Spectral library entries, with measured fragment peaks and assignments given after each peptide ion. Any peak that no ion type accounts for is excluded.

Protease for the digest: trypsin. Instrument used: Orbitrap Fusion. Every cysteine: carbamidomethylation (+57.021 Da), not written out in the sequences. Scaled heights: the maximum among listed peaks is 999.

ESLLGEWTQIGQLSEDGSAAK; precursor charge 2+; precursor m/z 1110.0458
```
> 159.092 <148> [Imm-W]
> 187.071 <69> [GE internal]
> 199.072 <95> [b_2-18]
> 284.197 <75> [LLG internal]
> 300.156 <104> [LGE internal]
> 312.156 <627> [b_3-18]
> 330.167 <156> [b_3]
> 425.238 <123> [b_4-18]
> 433.242 <327> [y_5]
> 482.264 <102> [b_5-18]
> 548.270 <174> [y_6]
> 611.303 <134> [b_6-18]
> 677.307 <108> [y_7]
> 764.349 <445> [y_8]
> 877.420 <300> [y_9]
> 1044.493 <117> [b_9]
> 1062.505 <999> [y_11]
> 1175.596 <485> [y_12]
> 1286.636 <163> [y_13-17]
> 1404.701 <469> [y_14]
> 1590.749 <252> [y_15]
> 1776.855 <345> [y_17]
```
ID confidence: very strong, 99%

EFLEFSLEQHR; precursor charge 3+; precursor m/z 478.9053
```
> 175.118 <759> [y_1]
> 215.138 <738> [LE-28 internal]
> 243.133 <654> [LE internal]
> 249.123 <999> [a_2]
> 259.107 <170> [b_2-18]
> 295.146 <191> [y_2-17]
> 440.237 <861> [y_3]
> 551.265 <299> [y_4-18]
> 569.277 <848> [y_4]
> 682.358 <373> [y_5]
> 769.395 <899> [y_6]
> 916.459 <376> [y_7]
```
ID confidence: very strong, 99%

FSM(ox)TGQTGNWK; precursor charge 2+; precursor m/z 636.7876
```
> 101.071 <90> [Imm-Q]
> 104.053 <28> [Imm-M]
> 120.081 <999> [Imm-F]
> 129.102 <314> [y_1-18]
> 130.086 <155> [y_1-17]
> 147.112 <306> [y_1]
> 159.091 <183> [Imm-W]
> 207.112 <327> [a_2]
> 221.095 <35> [M(ox)T-28 internal]
> 235.073 <114> [SM(ox) internal]
> 235.107 <174> [b_2]
> 249.090 <48> [M(ox)T internal]
> 333.191 <196> [y_2]
> 364.129 <93> [b_3-18]
> 382.143 <43> [b_3]
> 430.209 <32> [y_3-17]
> 487.230 <30> [y_4-17]
> 504.258 <216> [y_4]
> 605.304 <247> [y_5]
> 716.335 <31> [y_6-17]
> 733.360 <43> [y_6]
> 790.384 <387> [y_7]
> 873.414 <94> [y_8-18]
> 874.402 <47> [y_8-17]
> 891.431 <406> [y_8]
> 1038.463 <84> [y_9]
```
ID confidence: very strong, 99%

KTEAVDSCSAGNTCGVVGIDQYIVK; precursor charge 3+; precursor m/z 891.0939
```
> 216.097 <42> [NT internal]
> 218.059 <32> [CG internal]
> 228.170 <22> [y_2-18]
> 244.092 <143> [DQ internal]
> 246.180 <95> [y_2]
> 248.070 <28> [SC internal]
> 262.084 <29> [TC internal]
> 273.119 <26> [GNT internal]
> 286.139 <50> [AVD internal]
> 302.134 <48> [TEA internal]
> 317.126 <98> [CGV internal]
> 319.106 <36> [CSA internal]
> 359.192 <34> [b_3]
> 359.264 <101> [y_3]
> 407.155 <146> [DQY internal]
> 430.226 <93> [b_4]
> 501.302 <38> [a_5]
> 520.241 <91> [IDQY internal]
> 522.326 <146> [y_4]
> 529.297 <257> [b_5]
> 633.353 <37> [y_5-17]
> 644.324 <176> [b_6]
> 650.386 <163> [y_5]
> 652.273 <34> [b_13-18^2]
> 652.779 <52> [b_13-17^2]
> 661.289 <157> [b_13^2]
> 731.355 <49> [b_7]
> 761.298 <53> [b_15-17^2]
> 765.415 <334> [y_6]
> 810.347 <36> [b_16-18^2]
> 878.493 <117> [y_7]
> 935.517 <999> [y_8]
> 978.417 <99> [b_9]
> 1034.588 <683> [y_9]
> 1049.450 <175> [b_10]
> 1106.471 <94> [b_11]
> 1133.667 <85> [y_10]
> 1190.677 <222> [y_11]
> 1220.512 <111> [b_12]
> 1321.573 <45> [b_13]
> 1350.693 <92> [y_12]
> 1351.694 <92> [y_12+i]
> 1637.703 <47> [b_16]
```
ID confidence: very strong, 99%